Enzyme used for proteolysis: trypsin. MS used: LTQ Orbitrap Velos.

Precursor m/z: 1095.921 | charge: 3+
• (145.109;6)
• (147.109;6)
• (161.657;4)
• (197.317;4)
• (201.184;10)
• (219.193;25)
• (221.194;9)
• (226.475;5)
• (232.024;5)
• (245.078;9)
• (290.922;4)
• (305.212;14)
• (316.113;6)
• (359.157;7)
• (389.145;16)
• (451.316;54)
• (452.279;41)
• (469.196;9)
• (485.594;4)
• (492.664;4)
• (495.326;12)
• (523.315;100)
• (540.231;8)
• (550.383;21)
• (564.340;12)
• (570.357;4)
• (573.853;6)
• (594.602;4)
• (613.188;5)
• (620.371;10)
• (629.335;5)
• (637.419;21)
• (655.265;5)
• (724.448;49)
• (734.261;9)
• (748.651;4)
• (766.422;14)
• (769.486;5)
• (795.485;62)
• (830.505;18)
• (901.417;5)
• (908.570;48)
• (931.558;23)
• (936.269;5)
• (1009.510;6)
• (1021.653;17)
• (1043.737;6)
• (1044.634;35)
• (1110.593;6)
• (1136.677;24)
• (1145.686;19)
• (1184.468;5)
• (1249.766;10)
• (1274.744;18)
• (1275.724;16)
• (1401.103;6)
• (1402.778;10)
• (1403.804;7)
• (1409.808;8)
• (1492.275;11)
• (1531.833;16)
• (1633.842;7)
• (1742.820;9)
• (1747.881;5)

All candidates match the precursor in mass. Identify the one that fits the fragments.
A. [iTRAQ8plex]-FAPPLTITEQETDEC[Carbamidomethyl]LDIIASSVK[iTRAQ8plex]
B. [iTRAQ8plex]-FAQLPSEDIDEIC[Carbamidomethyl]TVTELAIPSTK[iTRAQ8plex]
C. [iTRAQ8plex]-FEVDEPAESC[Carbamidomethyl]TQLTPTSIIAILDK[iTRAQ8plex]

(A)

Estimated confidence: very strong, 99%
Ion assignments: 245.078 int(DE); 305.212 tag ion; 359.157 int(TEQ); 389.145 int(C[Carbamidomethyl]LD); 451.316 y1+; 452.279 b1+; 495.326 a2+; 523.315 b2+; 550.383 y2+; 620.371 b3+; 637.419 y3+; 724.448 y4+; 795.485 y5+; 830.505 b5+; 908.570 y6+; 931.558 b6+; 1021.653 y7+; 1044.634 b7+; 1136.677 y8+; 1145.686 b8+; 1249.766 y9+; 1274.744 b9+; 1402.778 b10+; 1409.808 y10+; 1531.833 b11+; 1747.881 b13+